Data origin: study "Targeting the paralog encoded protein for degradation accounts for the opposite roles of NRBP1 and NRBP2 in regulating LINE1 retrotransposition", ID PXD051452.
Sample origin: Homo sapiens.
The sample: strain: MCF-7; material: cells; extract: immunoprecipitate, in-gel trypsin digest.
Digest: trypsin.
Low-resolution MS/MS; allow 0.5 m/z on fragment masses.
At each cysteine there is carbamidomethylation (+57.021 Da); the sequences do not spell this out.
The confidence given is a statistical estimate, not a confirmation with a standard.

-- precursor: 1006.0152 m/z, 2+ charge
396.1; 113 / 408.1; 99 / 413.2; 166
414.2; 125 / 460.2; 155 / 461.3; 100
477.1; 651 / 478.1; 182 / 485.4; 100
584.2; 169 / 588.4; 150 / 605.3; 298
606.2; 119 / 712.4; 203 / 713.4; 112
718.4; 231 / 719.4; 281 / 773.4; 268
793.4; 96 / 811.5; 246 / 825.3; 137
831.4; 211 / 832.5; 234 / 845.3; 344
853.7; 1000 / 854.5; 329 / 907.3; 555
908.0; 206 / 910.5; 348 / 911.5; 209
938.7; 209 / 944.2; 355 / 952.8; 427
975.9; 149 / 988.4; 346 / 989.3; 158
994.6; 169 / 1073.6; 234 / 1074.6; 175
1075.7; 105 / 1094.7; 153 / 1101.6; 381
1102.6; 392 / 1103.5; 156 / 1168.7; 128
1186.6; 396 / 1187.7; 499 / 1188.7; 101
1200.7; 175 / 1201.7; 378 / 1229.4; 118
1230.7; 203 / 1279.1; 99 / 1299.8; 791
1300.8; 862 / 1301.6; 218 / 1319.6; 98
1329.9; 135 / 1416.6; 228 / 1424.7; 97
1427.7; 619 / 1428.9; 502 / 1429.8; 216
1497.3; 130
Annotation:
  584.2 y4
  712.4 y5 +Q
  825.3 y6 +L
  1101.6 y8 +YL
  1200.7 y9 +V
  1416.6 y11 +SE
  907.3 y15(2+)
  811.5 b8
  910.5 b9 +V
  1073.6 b10 +Y
  1186.6 b11 +L
  1299.8 b12 +L
  1427.7 b13 +Q
  1168.7 b11-H2O
  713.4 y5 iso1
  911.5 b9 iso1
  1074.6 b10 iso1
  1428.9 b13 iso1
Interpretation: VVPVSLSEVYLLQCNM(diox)K, probability 0.85 / none of these, probability 0.15
Molecular formula: C88H147N21O28S2
Share of listed intensity explained: 33%
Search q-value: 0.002
Measured neutral mass: 2010.016 Da
Residues whose order the peaks leave open: P3-L6, S7-E8, C14-K17